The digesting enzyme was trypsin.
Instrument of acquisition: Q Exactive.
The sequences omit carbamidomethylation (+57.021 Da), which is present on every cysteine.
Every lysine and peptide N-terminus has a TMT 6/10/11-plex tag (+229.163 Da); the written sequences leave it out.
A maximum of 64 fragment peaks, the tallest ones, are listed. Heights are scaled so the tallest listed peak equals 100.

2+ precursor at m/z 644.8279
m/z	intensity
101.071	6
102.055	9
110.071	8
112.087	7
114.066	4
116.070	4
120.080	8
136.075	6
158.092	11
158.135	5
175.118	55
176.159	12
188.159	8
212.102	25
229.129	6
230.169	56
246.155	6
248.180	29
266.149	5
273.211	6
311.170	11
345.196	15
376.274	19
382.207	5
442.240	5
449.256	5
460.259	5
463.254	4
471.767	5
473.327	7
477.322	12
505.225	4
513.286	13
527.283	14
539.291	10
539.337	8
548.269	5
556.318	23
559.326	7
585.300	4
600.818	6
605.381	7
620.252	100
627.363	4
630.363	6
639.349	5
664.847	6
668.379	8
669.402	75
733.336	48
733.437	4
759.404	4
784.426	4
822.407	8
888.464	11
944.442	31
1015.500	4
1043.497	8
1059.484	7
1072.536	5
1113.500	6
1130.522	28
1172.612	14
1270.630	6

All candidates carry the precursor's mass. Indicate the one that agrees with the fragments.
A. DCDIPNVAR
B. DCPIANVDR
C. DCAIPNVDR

Option A.

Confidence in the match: very strong
Peak labels: 112.087 -> immonium R-NH3, 158.092 -> y1-NH3, 175.118 -> y1, 212.102 -> int PN, 229.129 -> y2-NH3, 230.169 -> tag ion, 246.155 -> y2, 311.170 -> int PNV, 345.196 -> b1, 382.207 -> int PNVA, 442.240 -> y4-NH3, 505.225 -> b2, 539.291 -> y5-NH3, 556.318 -> y5, 620.252 -> b3, 669.402 -> y6, 733.336 -> b4, 784.426 -> y7, 1015.500 -> a7, 1043.497 -> b7